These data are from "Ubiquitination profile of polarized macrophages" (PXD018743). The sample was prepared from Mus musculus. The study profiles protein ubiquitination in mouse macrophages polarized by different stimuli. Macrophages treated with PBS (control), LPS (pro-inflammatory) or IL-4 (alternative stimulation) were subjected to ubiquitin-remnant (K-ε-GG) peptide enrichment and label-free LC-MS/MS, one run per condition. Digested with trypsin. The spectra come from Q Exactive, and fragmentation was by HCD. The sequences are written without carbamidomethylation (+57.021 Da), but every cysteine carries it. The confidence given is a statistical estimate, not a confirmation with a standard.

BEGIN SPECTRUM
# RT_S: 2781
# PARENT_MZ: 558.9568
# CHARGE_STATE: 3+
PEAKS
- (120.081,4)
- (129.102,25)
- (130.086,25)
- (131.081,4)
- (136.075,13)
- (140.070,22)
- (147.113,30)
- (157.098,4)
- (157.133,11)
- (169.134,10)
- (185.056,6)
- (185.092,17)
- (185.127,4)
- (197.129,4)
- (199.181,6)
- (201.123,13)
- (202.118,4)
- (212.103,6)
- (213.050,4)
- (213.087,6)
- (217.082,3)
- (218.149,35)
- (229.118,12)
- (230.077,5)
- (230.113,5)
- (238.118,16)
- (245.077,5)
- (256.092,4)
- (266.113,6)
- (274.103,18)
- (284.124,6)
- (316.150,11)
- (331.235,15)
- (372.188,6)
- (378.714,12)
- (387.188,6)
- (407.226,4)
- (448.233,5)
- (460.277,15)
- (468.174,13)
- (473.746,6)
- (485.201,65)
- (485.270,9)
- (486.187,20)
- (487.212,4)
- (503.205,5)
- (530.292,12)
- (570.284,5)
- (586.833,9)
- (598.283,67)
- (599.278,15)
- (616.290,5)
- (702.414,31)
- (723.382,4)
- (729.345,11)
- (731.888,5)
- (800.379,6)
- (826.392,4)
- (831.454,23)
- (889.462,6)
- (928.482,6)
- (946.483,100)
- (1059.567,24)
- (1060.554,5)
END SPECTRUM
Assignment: QTASDLLDEK(+114.04)EIAK, 0.99
Modified residues: a diglycine remnant of ubiquitin on K10 | Molecular formula: C70H119N19O28 | Monoisotopic mass: 1673.8472 Da | Error: +0.8 ppm | Protein's organism: Mus musculus
Fragment assignments: 147.11: y1, 218.15: y2, 331.24: y3, 460.28: y4, 702.41: y5, 831.45: y6, 946.48: y7, 473.75: y7++, 1059.57: y8, 530.29: y8++, 586.83: y9++, 723.38: y12++, 230.11: b2, 503.21: b5, 616.29: b6, 129.10: y1-H2O, 130.09: y1-NH3, 201.12: y2-NH3, 407.23: y6-H2O++, 928.48: y7-H2O, 212.10: b2-H2O, 213.09: b2-NH3, 284.12: b3-NH3, 485.20: b5-H2O, 486.19: b5-NH3, 598.28: b6-H2O, 826.39: b8-H2O, 202.12: a2, 157.13: int IA-CO, 185.13: int IA, 217.08: int DE-CO, 229.12: int DL, 245.08: int DE, 256.09: int ASD-H2O, 274.10: int ASD, 316.15: int SDL, 372.19: int EK(+114.04), 387.19: int ASDL, 485.27: int K(+114.04)EI, 487.21: int DEK(+114.04)